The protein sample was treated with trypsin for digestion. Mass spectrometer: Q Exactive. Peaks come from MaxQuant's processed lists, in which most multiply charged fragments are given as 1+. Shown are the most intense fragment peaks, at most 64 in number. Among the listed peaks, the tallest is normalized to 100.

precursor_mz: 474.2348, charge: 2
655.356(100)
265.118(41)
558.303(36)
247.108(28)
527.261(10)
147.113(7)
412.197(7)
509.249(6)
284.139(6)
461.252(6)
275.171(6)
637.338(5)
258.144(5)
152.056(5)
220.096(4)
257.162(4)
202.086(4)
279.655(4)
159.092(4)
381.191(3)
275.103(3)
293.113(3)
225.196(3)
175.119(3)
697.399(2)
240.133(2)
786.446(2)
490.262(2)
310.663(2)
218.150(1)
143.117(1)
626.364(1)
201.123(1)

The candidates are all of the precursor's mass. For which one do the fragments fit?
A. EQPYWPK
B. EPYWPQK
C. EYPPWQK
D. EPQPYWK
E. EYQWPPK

C

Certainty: very high
Fragment assignments: 147.113 (y(1)), 159.092 (imm W), 257.162 (y(2)-H2O), 258.144 (y(2)-NH3), 265.118 (a(2)), 275.103 (b(2)-H2O), 275.171 (y(2)), 279.655 (y(4) 2+), 284.139 (int. PW), 293.113 (b(2)), 381.191 (int. PPW), 412.197 (int. PWQ), 461.252 (y(3)), 509.249 (int. PPWQ), 558.303 (y(4)), 655.356 (y(5))